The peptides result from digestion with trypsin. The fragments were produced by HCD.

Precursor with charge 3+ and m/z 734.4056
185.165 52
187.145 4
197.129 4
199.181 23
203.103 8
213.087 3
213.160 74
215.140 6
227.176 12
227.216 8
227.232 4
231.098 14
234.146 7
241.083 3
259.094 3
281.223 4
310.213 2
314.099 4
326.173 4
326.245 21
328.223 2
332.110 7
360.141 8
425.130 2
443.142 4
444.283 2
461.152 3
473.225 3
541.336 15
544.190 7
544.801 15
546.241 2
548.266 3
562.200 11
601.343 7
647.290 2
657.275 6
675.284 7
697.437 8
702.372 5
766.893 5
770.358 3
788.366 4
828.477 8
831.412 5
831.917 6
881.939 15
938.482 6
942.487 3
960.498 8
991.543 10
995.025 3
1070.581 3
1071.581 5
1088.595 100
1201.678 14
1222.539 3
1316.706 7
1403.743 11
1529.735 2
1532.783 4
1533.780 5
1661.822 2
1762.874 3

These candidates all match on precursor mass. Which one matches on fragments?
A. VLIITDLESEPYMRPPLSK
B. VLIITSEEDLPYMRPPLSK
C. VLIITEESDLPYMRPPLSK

C

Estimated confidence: near certain
Fragment ions: y2+ (234.15), y4+ (444.28), y5+ (541.34), y6+ (697.44), y7+ (828.48), y8+ (991.54), y9+ (1088.60), y9++ (544.80), y10+ (1201.68), y10++ (601.34), y11+ (1316.71), y12+ (1403.74), y12++ (702.37), y13+ (1532.78), y13++ (766.89), y14+ (1661.82), y14++ (831.41), y15+ (1762.87), y15++ (881.94), y16++ (938.48), y17++ (995.03), b2+ (213.16), b3+ (326.25), y9-H2O+ (1070.58), a2+ (185.17), internal IT-CO (187.15), internal IT-H2O (197.13), internal LI-CO (199.18), internal TE-CO (203.10), internal TE-H2O (213.09), internal IT (215.14), internal LI (227.18), internal TE (231.10), internal EE-H2O (241.08), internal EE (259.09), internal IIT-H2O (310.21), internal ESD-H2O (314.10), internal DLP (326.17), internal IIT (328.22), internal ESD (332.11), internal TEE (360.14), internal EESD (461.15), internal ITEE (473.23), internal PYMR (548.27), y14++ isotope (831.92), y13+ isotope (1533.78)